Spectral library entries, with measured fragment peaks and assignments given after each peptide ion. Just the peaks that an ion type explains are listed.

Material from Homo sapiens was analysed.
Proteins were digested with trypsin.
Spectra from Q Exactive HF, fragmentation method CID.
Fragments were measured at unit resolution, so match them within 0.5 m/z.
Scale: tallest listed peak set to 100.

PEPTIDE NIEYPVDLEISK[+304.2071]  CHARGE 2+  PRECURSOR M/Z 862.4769
357.17	14	b3
451.31	29	y1
520.22	22	b4
538.32	52	y2
539.29	6	y2 isotope
589.28	6	a5
602.88	14	y8++
651.42	32	y3
684.43	29	y9++
716.44	6	b6
748.93	19	y10++
762.45	28	y4-H2O
780.44	30	y4
781.51	7	y4 isotope
805.67	6	y11++
831.38	9	b7
853.72	14	precursor-H2O++
893.60	13	y5
944.45	11	b8
1008.61	17	y6
1073.49	19	b9
1074.50	5	b9 isotope
1186.59	30	b10
1204.64	100	y8
1205.67	27	y8 isotope
1273.60	16	b11
1367.74	18	y9
Assignment confidence: firm